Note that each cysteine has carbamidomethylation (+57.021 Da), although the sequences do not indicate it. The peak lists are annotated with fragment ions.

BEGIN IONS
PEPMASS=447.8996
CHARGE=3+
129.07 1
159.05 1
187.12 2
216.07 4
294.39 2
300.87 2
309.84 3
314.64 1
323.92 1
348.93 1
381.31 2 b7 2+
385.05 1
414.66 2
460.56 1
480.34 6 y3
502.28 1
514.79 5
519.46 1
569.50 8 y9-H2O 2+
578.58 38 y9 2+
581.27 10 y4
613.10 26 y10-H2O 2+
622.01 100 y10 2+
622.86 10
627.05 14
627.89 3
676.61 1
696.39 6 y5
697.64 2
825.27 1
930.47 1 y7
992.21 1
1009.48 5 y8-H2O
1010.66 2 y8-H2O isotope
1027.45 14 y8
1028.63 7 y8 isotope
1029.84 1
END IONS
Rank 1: VSKPSFDTWFK
Est. probability: 99%
Runners-up: none
Modified residues: none; Elemental formula: C65H92N14O17; Intensity explained: 78%; Bonds covered: 7 of 10; Protein match: Replication initiation factor RepA (repA, Q84BM6); Protein positions: 282-292; Measured neutral mass: 1340.677 Da; Residues the ladder does not order: S5-F6, W9-K11

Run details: Source species: Bacillus subtilis subsp. subtilis str. 168. Experimental condition: strain: 168; material: cells; medium: LB; extract: anti-FLAG affinity pull-down, in-gel tryptic digest. The protease here was trypsin. Measured on Q Exactive Plus. Fragments were measured at unit resolution, so match them within 0.5 m/z.